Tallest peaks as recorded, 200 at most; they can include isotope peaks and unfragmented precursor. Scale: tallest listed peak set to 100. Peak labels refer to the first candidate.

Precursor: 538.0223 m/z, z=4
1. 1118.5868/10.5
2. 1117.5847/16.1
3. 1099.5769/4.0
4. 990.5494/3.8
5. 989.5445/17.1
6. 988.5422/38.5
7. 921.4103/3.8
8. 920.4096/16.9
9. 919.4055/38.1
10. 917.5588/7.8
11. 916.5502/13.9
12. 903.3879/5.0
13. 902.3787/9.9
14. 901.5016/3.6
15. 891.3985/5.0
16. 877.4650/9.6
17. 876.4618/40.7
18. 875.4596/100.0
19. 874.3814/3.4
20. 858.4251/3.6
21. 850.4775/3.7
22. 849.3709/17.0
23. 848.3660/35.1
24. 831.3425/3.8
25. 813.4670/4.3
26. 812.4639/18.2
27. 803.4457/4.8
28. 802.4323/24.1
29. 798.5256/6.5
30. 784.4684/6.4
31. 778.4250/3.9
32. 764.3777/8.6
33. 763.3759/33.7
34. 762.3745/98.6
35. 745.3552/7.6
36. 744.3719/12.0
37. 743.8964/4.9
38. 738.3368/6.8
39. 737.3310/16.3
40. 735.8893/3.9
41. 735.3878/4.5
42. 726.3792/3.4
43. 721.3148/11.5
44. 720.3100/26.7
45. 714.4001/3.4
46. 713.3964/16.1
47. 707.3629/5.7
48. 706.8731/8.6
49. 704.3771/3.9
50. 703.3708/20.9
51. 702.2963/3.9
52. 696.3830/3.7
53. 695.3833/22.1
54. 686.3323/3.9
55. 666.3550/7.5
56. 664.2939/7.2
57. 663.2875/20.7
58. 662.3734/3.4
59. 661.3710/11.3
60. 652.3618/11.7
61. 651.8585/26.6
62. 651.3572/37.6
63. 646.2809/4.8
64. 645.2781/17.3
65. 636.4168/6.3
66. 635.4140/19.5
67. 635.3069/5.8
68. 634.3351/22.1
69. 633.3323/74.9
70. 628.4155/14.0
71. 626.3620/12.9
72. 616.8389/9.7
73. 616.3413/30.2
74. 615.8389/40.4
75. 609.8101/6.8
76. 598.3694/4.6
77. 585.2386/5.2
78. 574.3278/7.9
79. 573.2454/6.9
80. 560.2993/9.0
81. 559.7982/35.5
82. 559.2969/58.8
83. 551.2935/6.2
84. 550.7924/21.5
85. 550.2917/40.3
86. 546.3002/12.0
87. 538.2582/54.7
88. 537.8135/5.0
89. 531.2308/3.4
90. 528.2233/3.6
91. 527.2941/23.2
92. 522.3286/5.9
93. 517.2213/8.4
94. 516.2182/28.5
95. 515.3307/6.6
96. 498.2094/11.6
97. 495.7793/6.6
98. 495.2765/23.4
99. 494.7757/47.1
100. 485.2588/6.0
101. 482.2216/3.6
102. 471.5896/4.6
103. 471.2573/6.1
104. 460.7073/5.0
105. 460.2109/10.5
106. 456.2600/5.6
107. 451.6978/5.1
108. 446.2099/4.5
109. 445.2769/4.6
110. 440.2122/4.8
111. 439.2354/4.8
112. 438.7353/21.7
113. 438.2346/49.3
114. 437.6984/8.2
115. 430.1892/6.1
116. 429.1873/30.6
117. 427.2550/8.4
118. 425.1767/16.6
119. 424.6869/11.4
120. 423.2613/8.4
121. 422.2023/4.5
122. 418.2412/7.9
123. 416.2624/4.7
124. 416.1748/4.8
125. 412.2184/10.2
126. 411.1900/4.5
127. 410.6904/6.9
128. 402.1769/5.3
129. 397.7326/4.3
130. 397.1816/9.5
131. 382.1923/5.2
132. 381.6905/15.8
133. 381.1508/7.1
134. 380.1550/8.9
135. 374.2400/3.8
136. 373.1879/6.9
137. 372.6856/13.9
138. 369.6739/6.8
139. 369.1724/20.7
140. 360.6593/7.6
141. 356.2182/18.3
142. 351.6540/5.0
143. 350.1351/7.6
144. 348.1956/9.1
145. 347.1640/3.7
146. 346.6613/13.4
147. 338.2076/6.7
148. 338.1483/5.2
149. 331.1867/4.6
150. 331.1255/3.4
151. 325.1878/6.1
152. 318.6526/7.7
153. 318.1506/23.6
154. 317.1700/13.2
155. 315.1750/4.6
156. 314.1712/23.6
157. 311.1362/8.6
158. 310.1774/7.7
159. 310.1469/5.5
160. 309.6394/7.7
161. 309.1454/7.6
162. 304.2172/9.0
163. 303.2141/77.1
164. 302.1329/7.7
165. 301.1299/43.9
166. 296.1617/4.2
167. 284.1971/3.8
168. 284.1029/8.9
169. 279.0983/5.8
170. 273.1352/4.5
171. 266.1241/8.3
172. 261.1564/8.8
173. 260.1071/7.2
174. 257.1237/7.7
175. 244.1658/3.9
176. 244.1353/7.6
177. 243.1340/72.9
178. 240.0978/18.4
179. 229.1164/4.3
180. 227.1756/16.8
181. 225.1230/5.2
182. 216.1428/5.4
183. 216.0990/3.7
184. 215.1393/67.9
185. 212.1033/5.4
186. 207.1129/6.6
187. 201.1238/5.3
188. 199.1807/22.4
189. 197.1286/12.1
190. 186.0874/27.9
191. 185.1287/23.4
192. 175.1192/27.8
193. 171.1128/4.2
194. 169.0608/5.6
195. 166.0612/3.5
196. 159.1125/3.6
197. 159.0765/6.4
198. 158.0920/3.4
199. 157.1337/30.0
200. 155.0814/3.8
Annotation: [(175.1192, "y1"), (303.2141, "y2"), (418.2412, "y3"), (546.3002, "y4"), (633.3323, "y5"), (317.1700, "y5 2+"), (762.3745, "y6"), (381.6905, "y6 2+"), (875.4596, "y7"), (438.2346, "y7 2+"), (988.5422, "y8"), (494.7757, "y8 2+"), (1117.5847, "y9"), (559.2969, "y9 2+"), (615.8389, "y10 2+"), (651.3572, "y11 2+"), (743.8964, "y13 2+"), (301.1299, "b2"), (429.1873, "b3"), (516.2182, "b4"), (663.2875, "b5"), (720.3100, "b6"), (360.6593, "b6 2+"), (848.3660, "b7"), (424.6869, "b7 2+"), (919.4055, "b8"), (460.2109, "b8 2+"), (158.0920, "y1-NH3"), (745.3552, "y6-NH3"), (372.6856, "y6-H2O 2+"), (858.4251, "y7-NH3"), (1099.5769, "y9-H2O"), (550.2917, "y9-H2O 2+"), (706.8731, "y12-NH3 2+"), (735.3878, "y13-NH3 2+"), (498.2094, "b4-H2O"), (645.2781, "b5-H2O"), (702.2963, "b6-H2O"), (351.6540, "b6-H2O 2+"), (831.3425, "b7-NH3"), (416.1748, "b7-NH3 2+"), (902.3787, "b8-NH3"), (451.6978, "b8-NH3 2+"), (273.1352, "a2"), (157.1337, "int(AL-CO)"), (185.1287, "int(AL)"), (186.0874, "int(GQ)"), (199.1807, "int(IL-CO)"), (215.1393, "int(LE-CO)"), (216.0990, "int(QS)"), (225.1230, "int(LE-H2O)"), (227.1756, "int(IL)"), (243.1340, "int(LE)"), (257.1237, "int(GQA)"), (266.1241, "int(HQ)"), (296.1617, "int(ALE-H2O)"), (314.1712, "int(ALE)"), (331.1255, "int(SQD)"), (338.2076, "int(LEI-H2O)"), (356.2182, "int(LEI)"), (427.2550, "int(ALEI)"), (485.2588, "int(EILE)"), (216.1428, "int(LE-CO) 13C"), (244.1353, "int(LE) 13C"), (302.1329, "b2 13C"), (304.2172, "y2 13C"), (315.1750, "int(ALE) 13C"), (373.1879, "y6-H2O 2+ 13C"), (382.1923, "y6 2+ 13C"), (430.1892, "b3 13C"), (438.7353, "y7 2+ 13C"), (439.2354, "y7 2+ 13C2"), (460.7073, "b8 2+ 13C"), (495.2765, "y8 2+ 13C"), (495.7793, "y8 2+ 13C2"), (517.2213, "b4 13C"), (550.7924, "y9-H2O 2+ 13C"), (551.2935, "y9-H2O 2+ 13C2"), (559.7982, "y9 2+ 13C"), (560.2993, "y9 2+ 13C2"), (616.3413, "y10 2+ 13C"), (616.8389, "y10 2+ 13C2"), (634.3351, "y5 13C"), (646.2809, "b5-H2O 13C"), (651.8585, "y11 2+ 13C"), (652.3618, "y11 2+ 13C2"), (664.2939, "b5 13C"), (707.3629, "y12-NH3 2+ 13C"), (721.3148, "b6 13C"), (735.8893, "y13-NH3 2+ 13C"), (763.3759, "y6 13C"), (764.3777, "y6 13C2"), (849.3709, "b7 13C"), (876.4618, "y7 13C"), (877.4650, "y7 13C2"), (903.3879, "b8-NH3 13C"), (920.4096, "b8 13C"), (921.4103, "b8 13C2"), (989.5445, "y8 13C"), (990.5494, "y8 13C2"), (1118.5868, "y9 13C")]
Peptide: YHQSFGQALEILESQDKR
Conf.: confident, 99%
Mods: none; Calculated monoisotopic mass: 2148.0600 Da; Mass error: +0.1 ppm; Intensity explained: 70%; Bonds covered: 16 of 17; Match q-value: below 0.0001; Taxon: Photorhabdus laumondii; Neutral mass: 2148.060 Da; Stretches of unproven order: Y1-H2

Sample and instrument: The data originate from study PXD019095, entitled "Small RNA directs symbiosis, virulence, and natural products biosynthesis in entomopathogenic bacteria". Source species: Photorhabdus laumondii. The study examines how the Hfq-dependent small RNA ArcZ controls specialized metabolite production in entomopathogenic bacteria by base-pairing with the mRNA of the repressor HexA. Label-free proteomics of bacterial cell pellets was used alongside transcriptomics to describe the regulon. The digestion used trypsin. Instrument of acquisition: Q Exactive.